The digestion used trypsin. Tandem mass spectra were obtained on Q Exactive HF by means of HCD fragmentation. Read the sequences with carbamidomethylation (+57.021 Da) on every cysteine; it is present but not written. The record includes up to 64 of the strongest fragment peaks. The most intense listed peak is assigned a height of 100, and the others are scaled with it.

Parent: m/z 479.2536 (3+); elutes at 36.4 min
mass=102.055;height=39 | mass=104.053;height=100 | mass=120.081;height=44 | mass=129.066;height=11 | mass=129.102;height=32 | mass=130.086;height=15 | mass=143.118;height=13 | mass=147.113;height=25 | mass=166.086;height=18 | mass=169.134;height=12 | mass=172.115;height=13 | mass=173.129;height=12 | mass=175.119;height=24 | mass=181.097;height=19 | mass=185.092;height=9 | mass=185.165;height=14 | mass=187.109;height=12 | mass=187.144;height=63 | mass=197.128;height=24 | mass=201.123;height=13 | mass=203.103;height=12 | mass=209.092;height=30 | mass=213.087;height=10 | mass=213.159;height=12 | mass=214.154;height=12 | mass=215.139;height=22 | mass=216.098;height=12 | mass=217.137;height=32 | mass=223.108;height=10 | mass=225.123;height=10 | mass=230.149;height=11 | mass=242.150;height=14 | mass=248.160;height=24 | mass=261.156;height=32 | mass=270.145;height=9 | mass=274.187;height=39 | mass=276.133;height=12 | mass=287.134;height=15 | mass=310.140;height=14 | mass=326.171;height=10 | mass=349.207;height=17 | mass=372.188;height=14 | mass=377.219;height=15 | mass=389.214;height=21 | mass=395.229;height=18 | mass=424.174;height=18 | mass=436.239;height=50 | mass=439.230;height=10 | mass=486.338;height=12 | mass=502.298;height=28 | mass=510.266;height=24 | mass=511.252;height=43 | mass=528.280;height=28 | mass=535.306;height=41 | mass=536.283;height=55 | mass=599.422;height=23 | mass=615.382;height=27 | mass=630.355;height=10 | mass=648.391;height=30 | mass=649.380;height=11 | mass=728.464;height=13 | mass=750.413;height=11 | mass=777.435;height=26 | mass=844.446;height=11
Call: QITNAMEIVSTTK (confidence 99%)
Modifications: none
Calculated mass: 1434.7388 Da
Mass error: +0.1 ppm
Bonds covered: 9 of 12
Neutral mass: 1434.739 Da
Residues whose order the peaks leave open: Q1-I2, T3-A5
Labelled peaks: 102.055 -> imm. E, 104.053 -> imm. M, 129.102 -> y1-H2O, 130.086 -> y1-NH3, 147.113 -> y1, 214.154 -> a2, 225.123 -> b2-NH3, 230.149 -> y2-H2O, 242.150 -> b2, 248.160 -> y2, 287.134 -> int TNA, 326.171 -> b3-NH3, 349.207 -> y3, 436.239 -> y4, 439.230 -> b4-H2O, 510.266 -> b5-H2O, 511.252 -> b5-NH3, 528.280 -> b5, 535.306 -> y5, 648.391 -> y6, 777.435 -> y7